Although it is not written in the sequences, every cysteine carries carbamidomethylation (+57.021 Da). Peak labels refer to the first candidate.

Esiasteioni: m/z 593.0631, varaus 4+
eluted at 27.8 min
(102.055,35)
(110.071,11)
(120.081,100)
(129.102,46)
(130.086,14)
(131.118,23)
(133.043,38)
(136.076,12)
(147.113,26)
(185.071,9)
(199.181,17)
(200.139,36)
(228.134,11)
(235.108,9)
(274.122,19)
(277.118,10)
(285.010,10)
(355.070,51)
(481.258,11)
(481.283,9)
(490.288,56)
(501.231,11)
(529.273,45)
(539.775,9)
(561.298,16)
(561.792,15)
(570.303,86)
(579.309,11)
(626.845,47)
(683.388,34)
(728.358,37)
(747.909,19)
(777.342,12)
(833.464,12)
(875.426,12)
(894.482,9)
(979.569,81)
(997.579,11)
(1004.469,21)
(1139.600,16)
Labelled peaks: nothing assigned
Call: none found
Measured neutral mass: 2368.223 Da

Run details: Species: Mus musculus. Aged female mice were fed a high-fat diet with angiotensin II infusion to model HFpEF, then treated with semaglutide, vehicle or pair feeding, and compared with chow controls. Left ventricle and plasma proteomes were measured. Sample conditions: material: blood plasma. Proteolysis was carried out with trypsin. Ion dissociation was performed by HCD.